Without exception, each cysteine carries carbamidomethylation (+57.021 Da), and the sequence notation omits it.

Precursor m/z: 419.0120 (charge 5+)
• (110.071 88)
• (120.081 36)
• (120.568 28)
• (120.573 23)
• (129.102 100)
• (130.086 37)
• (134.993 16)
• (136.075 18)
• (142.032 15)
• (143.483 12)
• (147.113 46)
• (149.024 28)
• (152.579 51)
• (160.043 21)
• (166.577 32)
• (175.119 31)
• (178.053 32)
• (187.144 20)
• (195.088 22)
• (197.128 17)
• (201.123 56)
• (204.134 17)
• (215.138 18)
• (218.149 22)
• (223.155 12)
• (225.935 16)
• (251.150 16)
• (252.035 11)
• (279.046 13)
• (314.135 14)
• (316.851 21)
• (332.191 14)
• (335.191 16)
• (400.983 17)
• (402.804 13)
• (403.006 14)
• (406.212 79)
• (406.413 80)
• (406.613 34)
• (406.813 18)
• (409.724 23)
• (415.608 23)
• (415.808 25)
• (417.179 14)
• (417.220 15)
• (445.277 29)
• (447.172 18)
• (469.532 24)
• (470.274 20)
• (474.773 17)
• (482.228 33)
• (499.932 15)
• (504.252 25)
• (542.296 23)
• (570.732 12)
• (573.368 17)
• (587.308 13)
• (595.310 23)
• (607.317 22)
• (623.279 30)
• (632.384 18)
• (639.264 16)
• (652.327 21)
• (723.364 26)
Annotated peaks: y1+ +K 147.113, y2+ +A 218.149, y3+ +N 332.191, y4+ +L 445.277, y5+ +K 573.368, y12+++ 499.932, y14+++ +DF 587.308, b2+ +HG 195.088, b3++ +H 166.577, b4+ +D 447.172, b9++ 570.732, b10++ +H 639.264, y1-H2O+ 129.102, y1-NH3+ 130.086, y2-NH3+ 201.123, b3-H2O+ 314.135, p-CH4SO^5 406.212, p-NH3^5 415.608, immonium H 110.071, immonium F 120.081, p-CH4SO^5 isotope 406.413, p-CH4SO^5 2nd isotope 406.613, p-CH4SO^5 3rd isotope 406.813, p-NH3^5 isotope 415.808
Rank 1: HGHDFNREM(ox)HQLKLNAK (0.99)
Molecular formula: C89H139N31O26S
Intensity explained: 50%
Bond coverage: 11 of 16
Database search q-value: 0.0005
From protein: Condensin complex subunit 1 (dpy-28, Q9U2M1)
Protein positions: 502-518
Protein's organism: Caenorhabditis elegans
Precursor neutral mass: 2090.024 Da
Stretches of unproven order: H1-G2, N6-M9, Q11-L12

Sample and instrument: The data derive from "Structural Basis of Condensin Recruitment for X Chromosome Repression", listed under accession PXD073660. The sample derives from Caenorhabditis elegans. Sample conditions: treatment: BS3 cross-linking; dose: 0.5 mM BS3; extract: in-gel trypsin digest of cross-linked bands. Peptides were produced with trypsin as the protease. What were the spectra measured on? Orbitrap Ascend.